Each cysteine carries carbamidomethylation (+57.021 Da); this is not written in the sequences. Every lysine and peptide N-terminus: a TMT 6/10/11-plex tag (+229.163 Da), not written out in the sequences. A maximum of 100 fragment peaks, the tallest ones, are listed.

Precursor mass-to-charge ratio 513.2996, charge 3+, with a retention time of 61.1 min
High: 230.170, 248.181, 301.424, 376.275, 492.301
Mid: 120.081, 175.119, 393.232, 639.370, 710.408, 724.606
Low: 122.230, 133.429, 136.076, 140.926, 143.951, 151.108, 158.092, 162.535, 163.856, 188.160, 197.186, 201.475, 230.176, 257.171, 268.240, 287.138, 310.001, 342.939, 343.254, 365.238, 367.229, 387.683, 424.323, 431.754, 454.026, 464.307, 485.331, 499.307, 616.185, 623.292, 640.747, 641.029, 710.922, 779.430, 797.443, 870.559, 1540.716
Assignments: {"376.275": "y1 +K", "257.171": "y2^2+ +H", "393.232": "b1 +Y", "492.301": "b2 +V", "639.370": "b3 +F", "710.408": "b4 +A", "797.443": "b5 +S", "779.430": "b5-H2O", "365.238": "a1", "464.307": "a2", "120.081": "immonium F", "136.076": "immonium Y", "230.170": "intact tag"}
Best hit: YVFASLDHK, very high, 99%
Mods: only the fixed ones; Intensity explained: 53%; Backbone bonds with an ion: 7 of 8; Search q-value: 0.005; Protein's organism: Mus musculus; Observed mass: 1536.877 Da; Stretches of unproven order: L6-D7

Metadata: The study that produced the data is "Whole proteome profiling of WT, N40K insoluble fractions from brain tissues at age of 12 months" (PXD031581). Organism(s): Mus musculus. Hippocampus extracted with RIPA; insoluble pellet in 8 M urea/2% SDS, in-gel digestion, TMT labeling, basic pH RP-HPLC into 80 fractions, 2.5 h C18 nanoLC gradient, Q Exactive HF data-dependent MS/MS. Recorded for this sample: run type: fraction series; material: hippocampus; time: 12 months of age; extract: RIPA-insoluble fraction (8 M urea, 2% SDS); tmt mix: wild type and N40K transgenic; fraction: 29. Peptides were produced with trypsin as the protease. The peptide ions were fragmented by HCD; the mass spectrometer was Q Exactive HF.